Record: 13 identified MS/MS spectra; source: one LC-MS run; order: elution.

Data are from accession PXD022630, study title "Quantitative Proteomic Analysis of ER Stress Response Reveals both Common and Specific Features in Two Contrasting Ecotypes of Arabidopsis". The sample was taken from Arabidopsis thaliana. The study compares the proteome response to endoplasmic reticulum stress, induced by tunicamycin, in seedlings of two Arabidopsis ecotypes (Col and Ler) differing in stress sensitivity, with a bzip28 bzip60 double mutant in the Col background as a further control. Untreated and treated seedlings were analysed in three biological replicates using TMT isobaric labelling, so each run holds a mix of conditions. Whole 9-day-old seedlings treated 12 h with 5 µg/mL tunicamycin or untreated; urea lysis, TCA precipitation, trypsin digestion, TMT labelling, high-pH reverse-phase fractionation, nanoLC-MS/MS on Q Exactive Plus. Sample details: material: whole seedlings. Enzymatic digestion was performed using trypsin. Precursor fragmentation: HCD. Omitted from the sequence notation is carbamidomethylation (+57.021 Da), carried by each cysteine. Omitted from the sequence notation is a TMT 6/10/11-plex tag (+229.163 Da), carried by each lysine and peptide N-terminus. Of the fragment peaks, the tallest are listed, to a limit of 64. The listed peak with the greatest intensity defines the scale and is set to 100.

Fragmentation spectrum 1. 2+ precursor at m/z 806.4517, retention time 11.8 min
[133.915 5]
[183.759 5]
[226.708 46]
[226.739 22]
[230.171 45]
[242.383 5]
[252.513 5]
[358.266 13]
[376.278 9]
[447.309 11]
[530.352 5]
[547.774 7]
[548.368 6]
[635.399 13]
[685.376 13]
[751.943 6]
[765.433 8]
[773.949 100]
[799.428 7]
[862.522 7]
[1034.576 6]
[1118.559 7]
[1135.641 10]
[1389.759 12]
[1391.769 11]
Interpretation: M(ox)VTGDNISTAK isolated at M+1
Conf.: high, 99%
Molecular formula: C62[13C]8H121N15[15N]2O23S; Order not shown by the fragments: M1-V2, G4-D5, N6-I7
Peak identities:
  376.278 y1
  447.309 y2
  548.368 y3
  635.399 y4
  862.522 y6
  1034.576 y8
  1135.641 y9
  358.266 y1-H2O
  530.352 y3-H2O
  685.376 b5-CH4SO
  799.428 b6-CH4SO
  773.949 prec-CH4SO++
  230.171 whole tag

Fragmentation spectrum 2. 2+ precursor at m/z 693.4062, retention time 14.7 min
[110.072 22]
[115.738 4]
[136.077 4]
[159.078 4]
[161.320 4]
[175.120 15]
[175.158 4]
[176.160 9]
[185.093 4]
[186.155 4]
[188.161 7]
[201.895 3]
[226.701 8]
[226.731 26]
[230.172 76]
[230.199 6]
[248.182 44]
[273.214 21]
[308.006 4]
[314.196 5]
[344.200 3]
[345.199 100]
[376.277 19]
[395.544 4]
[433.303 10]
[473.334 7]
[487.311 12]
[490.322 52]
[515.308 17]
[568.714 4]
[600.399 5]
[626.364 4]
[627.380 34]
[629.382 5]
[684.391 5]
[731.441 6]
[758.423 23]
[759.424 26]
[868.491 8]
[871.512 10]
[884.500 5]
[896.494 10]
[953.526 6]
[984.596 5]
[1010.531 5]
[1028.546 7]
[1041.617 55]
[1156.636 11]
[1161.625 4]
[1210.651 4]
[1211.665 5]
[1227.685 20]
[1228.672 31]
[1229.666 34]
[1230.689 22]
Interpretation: N(deam)GLLMHGGK
Conf.: fairly high, 90%
Molecular formula: C55[13C]8H106N14[15N]2O16S; Order not shown by the fragments: none
Peak identities:
  376.277 y1
  433.303 y2
  490.322 y3
  627.380 y4
  314.196 y4++
  758.423 y5
  871.512 y6
  984.596 y7
  1041.617 y8
  345.199 b1
  515.308 b3
  759.424 b5
  896.494 b6
  953.526 b7
  1010.531 b8
  487.311 a3
  731.441 a5
  868.491 a6
  684.391 prec-H2O++
  110.072 immonium H
  230.172 whole tag

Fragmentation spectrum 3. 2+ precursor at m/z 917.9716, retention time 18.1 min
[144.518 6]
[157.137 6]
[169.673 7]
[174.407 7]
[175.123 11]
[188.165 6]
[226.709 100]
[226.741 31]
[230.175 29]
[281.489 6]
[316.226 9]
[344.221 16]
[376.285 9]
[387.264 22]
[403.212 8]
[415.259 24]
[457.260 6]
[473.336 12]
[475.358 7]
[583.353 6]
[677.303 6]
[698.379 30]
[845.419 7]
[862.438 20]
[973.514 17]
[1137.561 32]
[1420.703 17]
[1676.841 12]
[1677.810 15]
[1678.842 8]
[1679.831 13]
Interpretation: GGAPADFQPSFQGGGGR
Conf.: high, 99%
Molecular formula: C77[13C]4H120N23[15N]O25; Order not shown by the fragments: G1-G2, P4-A5, F7-Q8, P9-Q12
Peak identities:
  175.123 y1
  403.212 y5
  862.438 y9
  1137.561 y11
  1420.703 y14
  344.221 b2
  415.259 b3
  583.353 b5
  698.379 b6
  973.514 b8
  845.419 y9-NH3
  316.226 a2
  387.264 a3
  230.175 whole tag

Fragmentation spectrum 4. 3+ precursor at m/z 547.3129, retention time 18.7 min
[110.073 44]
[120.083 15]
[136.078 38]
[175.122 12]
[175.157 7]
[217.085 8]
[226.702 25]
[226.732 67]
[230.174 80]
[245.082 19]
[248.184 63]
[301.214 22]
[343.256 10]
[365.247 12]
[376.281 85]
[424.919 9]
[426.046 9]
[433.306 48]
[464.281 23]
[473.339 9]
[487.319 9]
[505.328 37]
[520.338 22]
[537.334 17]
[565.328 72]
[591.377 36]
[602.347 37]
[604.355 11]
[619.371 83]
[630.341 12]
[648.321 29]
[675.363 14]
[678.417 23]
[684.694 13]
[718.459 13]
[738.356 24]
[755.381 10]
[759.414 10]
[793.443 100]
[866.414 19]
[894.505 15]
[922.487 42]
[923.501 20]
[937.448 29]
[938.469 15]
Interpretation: AYTIDEVNEK
Conf.: high, 99%
Molecular formula: C67[13C]8H120N14[15N]2O24; Order not shown by the fragments: none
Peak identities:
  376.281 y1
  505.328 y2
  619.371 y3
  301.214 b1
  464.281 b2
  565.328 b3
  678.417 b4
  793.443 b5
  922.487 b6
  487.319 y2-H2O
  602.347 y3-NH3
  537.334 a3
  894.505 a6
  217.085 int(DE-CO)
  245.082 int(DE)
  136.078 immonium Y
  230.174 whole tag
  923.501 b6 isotope

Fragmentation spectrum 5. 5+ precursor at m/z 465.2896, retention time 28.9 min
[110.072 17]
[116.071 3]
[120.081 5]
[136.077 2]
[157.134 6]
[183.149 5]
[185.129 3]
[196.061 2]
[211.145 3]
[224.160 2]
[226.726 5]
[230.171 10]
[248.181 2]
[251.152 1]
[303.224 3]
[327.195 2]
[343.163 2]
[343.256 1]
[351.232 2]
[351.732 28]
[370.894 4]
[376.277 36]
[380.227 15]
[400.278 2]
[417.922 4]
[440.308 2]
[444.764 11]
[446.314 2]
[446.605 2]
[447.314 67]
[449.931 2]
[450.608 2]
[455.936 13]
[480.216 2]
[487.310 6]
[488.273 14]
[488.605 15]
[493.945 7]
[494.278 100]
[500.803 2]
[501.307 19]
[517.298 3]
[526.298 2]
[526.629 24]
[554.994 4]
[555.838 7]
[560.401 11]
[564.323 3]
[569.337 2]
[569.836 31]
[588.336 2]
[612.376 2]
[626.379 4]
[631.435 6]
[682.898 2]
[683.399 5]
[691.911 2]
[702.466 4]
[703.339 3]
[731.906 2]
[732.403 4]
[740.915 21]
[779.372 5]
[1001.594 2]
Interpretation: KN(deam)GEIHLNDPLAIAK isolated at M+1
Conf.: fairly high, 90%
Molecular formula: C96[13C]12H180N23[15N]3O29; Order not shown by the fragments: K1-N2, G3-E4
Peak identities:
  376.277 y1
  447.314 y2
  224.160 y2++
  560.401 y3
  631.435 y4
  351.732 b2++
  444.764 b4++
  501.307 b5++
  569.836 b6++
  626.379 b7++
  417.922 b7+++
  683.399 b8++
  455.936 b8+++
  740.915 b9++
  494.278 b9+++
  526.629 b10+++
  564.323 b11+++
  731.906 b9-H2O++
  732.403 b9-NH3++
  157.134 int(LA-CO)
  183.149 int(PL-CO)
  185.129 int(LA)
  211.145 int(PL)
  251.152 int(IH)
  343.163 int(LND)
  480.216 int(HLND)
  110.072 immonium H
  230.171 whole tag

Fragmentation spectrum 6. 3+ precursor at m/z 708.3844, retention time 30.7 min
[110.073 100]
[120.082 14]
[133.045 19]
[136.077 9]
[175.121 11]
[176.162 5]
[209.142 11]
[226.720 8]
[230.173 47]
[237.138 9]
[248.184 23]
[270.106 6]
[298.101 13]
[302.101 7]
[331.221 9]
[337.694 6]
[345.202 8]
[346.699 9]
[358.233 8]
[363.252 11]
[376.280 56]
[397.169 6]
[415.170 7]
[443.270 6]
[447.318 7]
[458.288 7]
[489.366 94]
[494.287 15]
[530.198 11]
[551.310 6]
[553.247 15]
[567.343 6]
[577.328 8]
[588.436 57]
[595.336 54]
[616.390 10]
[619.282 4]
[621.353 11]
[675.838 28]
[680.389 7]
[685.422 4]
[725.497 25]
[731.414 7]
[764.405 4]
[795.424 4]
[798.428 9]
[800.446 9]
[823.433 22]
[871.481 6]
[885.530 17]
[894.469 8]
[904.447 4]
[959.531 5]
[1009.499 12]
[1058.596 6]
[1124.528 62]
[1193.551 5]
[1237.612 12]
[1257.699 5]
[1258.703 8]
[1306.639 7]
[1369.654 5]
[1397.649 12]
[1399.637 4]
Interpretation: TYTPMADDICHVLK isolated at M+1
Conf.: high, 99%
Molecular formula: C88[13C]8H154N20[15N]2O27S2; Order not shown by the fragments: P4-M5
Peak identities:
  376.280 y1
  489.366 y2
  588.436 y3
  725.497 y4
  363.252 y4++
  885.530 y5
  443.270 y5++
  764.405 y11++
  331.221 b1
  494.287 b2
  595.336 b3
  823.433 b5
  894.469 b6
  1009.499 b7
  1124.528 b8
  1237.612 b9
  1397.649 b10
  577.328 b3-H2O
  567.343 a3
  1369.654 a10
  209.142 int(HV-CO)
  237.138 int(HV)
  270.106 int(CH-CO)
  298.101 int(CH)
  302.101 int(ADD)
  397.169 int(CHV)
  415.170 int(PMAD)
  530.198 int(PMADD)
  110.073 immonium H
  133.045 immonium C(cam)
  136.077 immonium Y
  230.173 whole tag

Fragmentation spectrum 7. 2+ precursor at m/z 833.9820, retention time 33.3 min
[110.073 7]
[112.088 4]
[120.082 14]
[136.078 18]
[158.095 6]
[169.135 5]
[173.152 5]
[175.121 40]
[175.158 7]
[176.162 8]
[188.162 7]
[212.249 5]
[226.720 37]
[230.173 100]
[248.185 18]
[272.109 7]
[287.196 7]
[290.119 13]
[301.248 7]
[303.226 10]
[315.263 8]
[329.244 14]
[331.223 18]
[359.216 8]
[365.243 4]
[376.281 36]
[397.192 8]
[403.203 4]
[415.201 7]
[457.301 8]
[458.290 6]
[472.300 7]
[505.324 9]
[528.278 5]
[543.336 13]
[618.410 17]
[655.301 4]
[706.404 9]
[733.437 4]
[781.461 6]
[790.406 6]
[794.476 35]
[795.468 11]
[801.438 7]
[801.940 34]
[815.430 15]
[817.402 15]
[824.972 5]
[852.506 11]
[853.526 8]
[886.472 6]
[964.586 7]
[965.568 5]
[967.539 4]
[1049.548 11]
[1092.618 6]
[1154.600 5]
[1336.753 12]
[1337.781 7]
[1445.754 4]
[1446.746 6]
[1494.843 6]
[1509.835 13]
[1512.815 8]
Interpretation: VQGWN(deam)AYLEK
Conf.: high, 98%
Molecular formula: C72[13C]8H121N15[15N]2O21; Order not shown by the fragments: G3-W4
Peak identities:
  376.281 y1
  505.324 y2
  618.410 y3
  781.461 y4
  852.506 y5
  967.539 y6
  329.244 b1
  457.301 b2
  815.430 b5
  886.472 b6
  1049.548 b7
  301.248 a1
  824.972 prec-H2O++
  136.078 immonium Y
  230.173 whole tag

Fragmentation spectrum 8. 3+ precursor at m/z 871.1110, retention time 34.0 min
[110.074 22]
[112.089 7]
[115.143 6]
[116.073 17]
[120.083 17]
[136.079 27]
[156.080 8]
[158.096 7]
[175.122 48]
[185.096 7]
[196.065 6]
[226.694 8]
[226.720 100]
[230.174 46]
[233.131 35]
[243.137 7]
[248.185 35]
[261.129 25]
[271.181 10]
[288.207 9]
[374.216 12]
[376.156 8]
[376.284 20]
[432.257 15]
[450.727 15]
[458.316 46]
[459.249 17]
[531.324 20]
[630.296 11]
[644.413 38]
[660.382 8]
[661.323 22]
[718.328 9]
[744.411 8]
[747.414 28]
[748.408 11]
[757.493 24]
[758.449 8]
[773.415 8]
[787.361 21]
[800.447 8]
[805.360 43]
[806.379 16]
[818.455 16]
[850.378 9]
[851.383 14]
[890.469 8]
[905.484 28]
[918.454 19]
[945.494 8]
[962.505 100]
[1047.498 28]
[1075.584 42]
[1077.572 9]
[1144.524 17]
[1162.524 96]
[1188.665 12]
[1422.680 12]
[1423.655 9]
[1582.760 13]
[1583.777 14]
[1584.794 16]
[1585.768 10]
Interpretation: NDSDGSLEDPYLIGSASSDGIIR isolated at M+1
Conf.: high, 99%
Molecular formula: C107[13C]4H177N28[15N]O43; Order not shown by the fragments: N1-D2, S3-D4, P10-Y11, S18-D19, G20-I21
Peak identities:
  175.122 y1
  288.207 y2
  458.316 y4
  660.382 y6
  747.414 y7
  374.216 y7++
  818.455 y8
  905.484 y9
  962.505 y10
  1075.584 y11
  1188.665 y12
  459.249 b2
  661.323 b4
  718.328 b5
  805.360 b6
  918.454 b7
  1047.498 b8
  1162.524 b9
  158.096 y1-NH3
  271.181 y2-NH3
  800.447 y8-H2O
  945.494 y10-NH3
  773.415 y15-H2O++
  787.361 b6-H2O
  1144.524 b9-H2O
  890.469 a7
  233.131 int(PY-CO)
  243.137 int(LE)
  261.129 int(PY)
  376.156 int(DPY)
  112.089 immonium R-NH3
  136.079 immonium Y
  230.174 whole tag
  748.408 y7 isotope

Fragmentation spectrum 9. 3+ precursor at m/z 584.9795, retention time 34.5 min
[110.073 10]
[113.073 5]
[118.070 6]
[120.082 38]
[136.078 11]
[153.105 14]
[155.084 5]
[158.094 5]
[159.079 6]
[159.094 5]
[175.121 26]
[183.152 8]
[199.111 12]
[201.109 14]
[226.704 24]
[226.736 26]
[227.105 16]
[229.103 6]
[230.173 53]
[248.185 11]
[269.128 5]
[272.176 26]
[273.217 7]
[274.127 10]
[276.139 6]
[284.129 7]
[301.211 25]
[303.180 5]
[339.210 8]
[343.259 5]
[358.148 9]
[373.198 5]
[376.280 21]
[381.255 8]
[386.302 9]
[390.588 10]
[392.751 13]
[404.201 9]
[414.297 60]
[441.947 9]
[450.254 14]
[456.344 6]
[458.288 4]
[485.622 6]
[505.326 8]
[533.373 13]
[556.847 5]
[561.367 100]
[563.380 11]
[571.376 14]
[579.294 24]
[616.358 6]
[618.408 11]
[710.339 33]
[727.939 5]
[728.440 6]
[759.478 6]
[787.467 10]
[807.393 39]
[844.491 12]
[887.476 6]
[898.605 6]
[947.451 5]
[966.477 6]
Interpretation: ALFPEGTPMEFQR isolated at M+1
Conf.: high, 99%
Molecular formula: C77[13C]4H123N18[15N]O22S; Order not shown by the fragments: P4-E5
Peak identities:
  175.121 y1
  303.180 y2
  450.254 y3
  579.294 y4
  710.339 y5
  807.393 y6
  404.201 y6++
  301.211 b1
  414.297 b2
  561.367 b3
  787.467 b5
  844.491 b6
  158.094 y1-NH3
  947.451 y8-H2O
  273.217 a1
  386.302 a2
  533.373 a3
  759.478 a5
  159.079 int(GT)
  199.111 int(TP)
  201.109 int(PM-CO)
  227.105 int(PE)
  229.103 int(PM)
  276.139 int(FQ)
  284.129 int(PEG)
  358.148 int(PME)
  120.082 immonium F
  230.173 whole tag

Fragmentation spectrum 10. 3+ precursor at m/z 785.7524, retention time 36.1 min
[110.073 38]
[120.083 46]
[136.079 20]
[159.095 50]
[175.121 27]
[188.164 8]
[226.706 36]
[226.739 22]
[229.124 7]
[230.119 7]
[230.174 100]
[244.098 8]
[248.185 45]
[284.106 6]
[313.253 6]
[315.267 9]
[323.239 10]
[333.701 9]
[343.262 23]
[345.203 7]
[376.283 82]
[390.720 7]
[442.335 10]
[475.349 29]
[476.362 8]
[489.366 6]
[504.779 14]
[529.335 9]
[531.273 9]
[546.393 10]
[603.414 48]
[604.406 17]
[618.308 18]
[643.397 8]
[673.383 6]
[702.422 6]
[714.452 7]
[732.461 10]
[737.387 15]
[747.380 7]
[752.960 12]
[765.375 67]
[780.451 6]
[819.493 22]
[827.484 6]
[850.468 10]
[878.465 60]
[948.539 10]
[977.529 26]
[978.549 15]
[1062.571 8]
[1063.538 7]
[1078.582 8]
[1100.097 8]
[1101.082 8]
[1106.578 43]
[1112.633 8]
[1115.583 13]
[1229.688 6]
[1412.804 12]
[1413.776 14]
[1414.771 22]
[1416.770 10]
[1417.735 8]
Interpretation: DGESFIVEWNESEGAVK isolated at M+1
Conf.: high, 98%
Molecular formula: C99[13C]8H162N22[15N]2O35; Order not shown by the fragments: G2-E3
Peak identities:
  376.283 y1
  475.349 y2
  546.393 y3
  603.414 y4
  732.461 y5
  819.493 y6
  948.539 y7
  1062.571 y8
  345.203 b1
  531.273 b3
  618.308 b4
  765.375 b5
  878.465 b6
  977.529 b7
  1106.578 b8
  714.452 y5-H2O
  737.387 a5
  850.468 a6
  1078.582 a8
  229.124 int(VE)
  244.098 int(NE)
  120.083 immonium F
  159.095 immonium W
  230.174 whole tag

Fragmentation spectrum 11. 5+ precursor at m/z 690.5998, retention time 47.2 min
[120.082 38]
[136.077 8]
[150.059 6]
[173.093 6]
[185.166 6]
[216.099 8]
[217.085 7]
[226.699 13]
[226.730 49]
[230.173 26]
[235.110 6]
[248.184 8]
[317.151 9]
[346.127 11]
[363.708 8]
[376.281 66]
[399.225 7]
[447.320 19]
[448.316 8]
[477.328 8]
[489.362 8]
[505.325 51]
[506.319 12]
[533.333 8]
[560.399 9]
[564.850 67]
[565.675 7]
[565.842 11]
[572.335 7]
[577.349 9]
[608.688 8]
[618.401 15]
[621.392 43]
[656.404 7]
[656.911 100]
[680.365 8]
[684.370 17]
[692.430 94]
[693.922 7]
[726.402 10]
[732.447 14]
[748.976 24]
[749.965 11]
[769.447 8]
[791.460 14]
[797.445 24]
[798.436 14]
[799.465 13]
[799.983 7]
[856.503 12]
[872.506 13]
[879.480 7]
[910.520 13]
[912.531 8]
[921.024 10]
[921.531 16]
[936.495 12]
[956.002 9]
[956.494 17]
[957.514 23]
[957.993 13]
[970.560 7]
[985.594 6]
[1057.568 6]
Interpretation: KANLQDLAALTGGEVITDELGM(ox)NLEK isolated at M+2
Conf.: high, 99%
Molecular formula: C141[13C]12H259N34[15N]3O49S; Order not shown by the fragments: K1-D6, I16-L20
Peak identities:
  376.281 y1
  505.325 y2
  618.401 y3
  732.447 y4
  879.480 y5
  936.495 y6
  564.850 b6++
  621.392 b7++
  656.911 b8++
  692.430 b9++
  748.976 b10++
  799.465 b11++
  856.503 b13++
  921.024 b14++
  970.560 b15++
  872.506 y6-CH4SO
  985.594 y7-CH4SO
  912.531 b14-NH3++
  216.099 int(TGG)
  217.085 int(TD)
  346.127 int(TDE)
  399.225 int(GEVI)
  230.173 whole tag
  506.319 y2 isotope
  921.531 b14++ isotope

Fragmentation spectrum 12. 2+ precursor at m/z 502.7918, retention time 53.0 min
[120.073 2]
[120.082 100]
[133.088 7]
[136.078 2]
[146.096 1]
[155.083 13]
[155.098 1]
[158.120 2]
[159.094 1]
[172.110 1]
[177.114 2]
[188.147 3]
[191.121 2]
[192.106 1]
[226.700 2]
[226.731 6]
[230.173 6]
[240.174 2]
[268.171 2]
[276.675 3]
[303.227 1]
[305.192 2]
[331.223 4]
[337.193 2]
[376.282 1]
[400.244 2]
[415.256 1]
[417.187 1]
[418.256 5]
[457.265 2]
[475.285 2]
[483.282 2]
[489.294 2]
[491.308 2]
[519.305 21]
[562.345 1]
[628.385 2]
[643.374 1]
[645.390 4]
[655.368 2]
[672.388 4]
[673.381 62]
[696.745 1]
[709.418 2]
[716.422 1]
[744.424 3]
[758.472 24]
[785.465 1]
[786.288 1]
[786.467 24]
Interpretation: MAGPSRR isolated at M+1
Conf.: fairly high, 90%
Molecular formula: C38[13C]4H75N14[15N]O11S; Order not shown by the fragments: A2-P4
Peak identities:
  331.223 y2
  418.256 y3
  643.374 y6
  673.381 b5
  400.244 y3-H2O
  655.368 b5-H2O
  230.173 whole tag

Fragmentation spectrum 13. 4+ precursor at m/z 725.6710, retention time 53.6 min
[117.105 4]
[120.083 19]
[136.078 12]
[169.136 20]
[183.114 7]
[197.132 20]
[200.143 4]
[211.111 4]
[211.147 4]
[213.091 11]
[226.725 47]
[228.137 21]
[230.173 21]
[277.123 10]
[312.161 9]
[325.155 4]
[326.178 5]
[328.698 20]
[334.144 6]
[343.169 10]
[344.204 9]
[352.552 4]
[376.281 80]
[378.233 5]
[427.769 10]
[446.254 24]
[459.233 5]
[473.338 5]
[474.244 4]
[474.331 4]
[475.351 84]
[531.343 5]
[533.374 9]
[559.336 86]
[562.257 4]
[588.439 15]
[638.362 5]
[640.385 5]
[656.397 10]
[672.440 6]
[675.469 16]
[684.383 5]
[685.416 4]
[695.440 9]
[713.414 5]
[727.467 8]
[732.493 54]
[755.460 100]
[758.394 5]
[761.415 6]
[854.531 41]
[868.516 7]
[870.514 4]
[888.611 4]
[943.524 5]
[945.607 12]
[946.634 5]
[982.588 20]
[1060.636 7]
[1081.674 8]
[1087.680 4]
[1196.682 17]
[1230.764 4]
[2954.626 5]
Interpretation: SEIPVVQVDPVFEGLDGGVGSLVK isolated at M+1
Conf.: high, 99%
Molecular formula: C126[13C]8H218N28[15N]2O40; Order not shown by the fragments: S1-E2, P10-L15, G17-V19
Peak identities:
  376.281 y1
  475.351 y2
  588.439 y3
  675.469 y4
  732.493 y5
  945.607 y8
  1060.636 y9
  446.254 b2
  559.336 b3
  656.397 b4
  755.460 b5
  854.531 b6
  982.588 b7
  1081.674 b8
  1196.682 b9
  531.343 a3
  727.467 a5
  169.136 int(PV-CO)
  197.132 int(PV)
  200.143 int(VQ-CO)
  211.147 int(IP)
  213.091 int(DP)
  228.137 int(VQ)
  277.123 int(FE)
  312.161 int(VDP)
  334.144 int(FEG)
  343.169 int(QVD)
  344.204 int(PVF)
  459.233 int(DPVF)
  638.362 int(PVVQVD)
  120.083 immonium F
  230.173 whole tag